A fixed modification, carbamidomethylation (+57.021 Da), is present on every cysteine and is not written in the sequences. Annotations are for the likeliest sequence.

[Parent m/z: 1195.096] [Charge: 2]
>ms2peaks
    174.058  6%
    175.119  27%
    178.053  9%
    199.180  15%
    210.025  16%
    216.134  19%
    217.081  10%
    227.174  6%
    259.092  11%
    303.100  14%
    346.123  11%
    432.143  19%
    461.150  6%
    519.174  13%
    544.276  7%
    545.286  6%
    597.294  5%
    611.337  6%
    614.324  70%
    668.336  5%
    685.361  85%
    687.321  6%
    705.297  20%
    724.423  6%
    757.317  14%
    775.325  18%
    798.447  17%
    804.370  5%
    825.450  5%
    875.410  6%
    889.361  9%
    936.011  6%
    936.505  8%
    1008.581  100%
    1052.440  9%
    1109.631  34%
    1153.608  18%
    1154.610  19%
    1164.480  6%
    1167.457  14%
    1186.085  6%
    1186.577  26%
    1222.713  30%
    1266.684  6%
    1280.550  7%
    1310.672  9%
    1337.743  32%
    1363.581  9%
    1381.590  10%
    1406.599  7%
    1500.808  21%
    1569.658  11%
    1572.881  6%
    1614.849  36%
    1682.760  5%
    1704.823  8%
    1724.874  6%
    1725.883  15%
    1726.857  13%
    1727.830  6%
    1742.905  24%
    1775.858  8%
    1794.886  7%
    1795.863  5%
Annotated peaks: 175.12 is y(1) +R | 614.32 is y(5) | 685.36 is y(6) +A | 798.45 is y(7) +I | 1008.58 is y(9) +PL | 1109.63 is y(10) +T | 1222.71 is y(11) +L | 1337.74 is y(12) +D | 1500.81 is y(13) +Y | 1614.85 is y(14) +N | 1742.91 is y(15) +Q | 936.01 is y(16)^2 +K | 174.06 is b(1) +(+42.01)-M | 303.10 is b(2) +E | 432.14 is b(3) +E | 519.17 is b(4) +S | 775.33 is b(6) +KQ | 889.36 is b(7) +N | 1052.44 is b(8) +Y | 1167.46 is b(9) +D | 1280.55 is b(10) +L | 1381.59 is b(11) +T | 1704.82 is b(14) +PLI | 1775.86 is b(15) +A | 597.29 is y(5)-17 | 668.34 is y(6)-17 | 1725.88 is y(15)-17 | 757.32 is b(6)-18 | 1363.58 is b(11)-18 | 1186.09 is parent-18^2 | 1186.58 is parent-17^2 | 199.18 is internal LI-28 | 216.13 is internal SK | 217.08 is internal ES | 227.17 is internal LI | 259.09 is internal EE | 346.12 is internal EES | 936.51 is y(16)^2 13C
Call: (+42.01)-MEESKQNYDLTPLIAPNLDR
How sure: 0.90
Molecular formula: C103H165N27O36S
Theoretical neutral mass: 2388.1631 Da
Share of listed intensity explained: 78%
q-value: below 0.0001
Protein: Eukaryotic translation initiation factor 3 subunit E (TIF3E1, Q9C5Z3)
Measured neutral mass: 2388.177 Da
Order not fixed by the main ion series: P12-L13, P16-D19

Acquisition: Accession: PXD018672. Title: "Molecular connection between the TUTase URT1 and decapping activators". organism=Arabidopsis thaliana. Arabidopsis plants expressing tagged URT1 or a mutant form (m1URT1) were used for immunoprecipitation with formaldehyde crosslinking, followed by LC-MS/MS to find URT1 interacting proteins. Tagged-URT1 pull-downs were compared with control pull-downs from Col-0 or GFP-only plants. Proteolysis was carried out with trypsin.